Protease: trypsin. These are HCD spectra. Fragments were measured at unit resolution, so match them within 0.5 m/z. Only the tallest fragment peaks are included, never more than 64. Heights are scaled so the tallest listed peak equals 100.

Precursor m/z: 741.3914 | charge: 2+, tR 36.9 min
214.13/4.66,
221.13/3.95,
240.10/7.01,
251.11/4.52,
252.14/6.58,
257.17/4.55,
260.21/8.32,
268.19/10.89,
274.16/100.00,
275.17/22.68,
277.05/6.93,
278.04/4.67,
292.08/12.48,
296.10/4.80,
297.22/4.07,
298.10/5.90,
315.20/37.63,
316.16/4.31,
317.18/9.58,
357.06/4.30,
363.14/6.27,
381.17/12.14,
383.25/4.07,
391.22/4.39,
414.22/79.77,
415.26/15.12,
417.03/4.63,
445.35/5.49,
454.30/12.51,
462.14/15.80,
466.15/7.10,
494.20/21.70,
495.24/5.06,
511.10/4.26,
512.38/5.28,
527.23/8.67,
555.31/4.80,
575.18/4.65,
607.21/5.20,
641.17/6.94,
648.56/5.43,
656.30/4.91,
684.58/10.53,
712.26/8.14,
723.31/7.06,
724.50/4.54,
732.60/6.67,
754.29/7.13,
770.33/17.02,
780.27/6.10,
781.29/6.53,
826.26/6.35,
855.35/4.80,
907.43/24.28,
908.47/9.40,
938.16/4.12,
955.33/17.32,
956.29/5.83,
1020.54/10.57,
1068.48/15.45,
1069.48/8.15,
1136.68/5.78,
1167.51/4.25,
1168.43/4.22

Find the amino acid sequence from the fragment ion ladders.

The precursor sits at m/z 741.3914 with charge 2+, so the neutral mass is 1480.768 Da.

y ions in order from the C-terminus, measured from water plus a proton (19.018):
y2 260.21: +241.19 = perhaps K/Q + L/I (order unknown)
y3 317.18: +56.97 = G
y4 414.22: +97.04 = P
y5 527.23: +113.01 = L/I
y6 656.30: +129.07 = E
y7 770.33: +114.03 = N
y8 907.43: +137.10 = H
y9 1020.54: +113.11 = L/I
y10 1167.51: +146.97 = F
From the last y ion to the intact peptide (MH+): 314.27 = perhaps K/Q + W (order unknown)

b ions read from the N-terminal end; the starting point is a proton (1.007):
b? 315.20: +314.19 = perhaps K/Q + W (order unknown)
b? 462.14: +146.94 = F
b? 575.18: +113.04 = L/I
b? 712.26: +137.08 = H
b? 826.26: +114.00 = N
b? 955.33: +129.07 = E
b? 1068.48: +113.15 = L/I

That gives <gap 314.19>FLHNELPG<gap 241.19>; these steps do not settle the rest. L = Leu or Ile.

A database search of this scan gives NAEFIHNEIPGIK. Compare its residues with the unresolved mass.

NAE weighs 314.123, for the gap of 314.19.
IK weighs 241.179, for the gap of 241.19.
The whole peptide comes to 1480.767 Da, against 1480.768 measured.

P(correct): 0.99
What each peak is: 260.21 -> y(2); 298.10 -> b(3)-NH3; 315.20 -> b(3); 317.18 -> y(3); 414.22 -> y(4); 415.26 -> y(4) iso1; 454.30 -> y(8) 2+; 462.14 -> b(4); 527.23 -> y(5); 575.18 -> b(5); 656.30 -> y(6); 684.58 -> y(12) 2+; 712.26 -> b(6); 770.33 -> y(7); 826.26 -> b(7); 907.43 -> y(8); 908.47 -> y(8) iso1; 955.33 -> b(8); 956.29 -> b(8) iso1; 1020.54 -> y(9); 1068.48 -> b(9); 1069.48 -> b(9) iso1; 1167.51 -> y(10)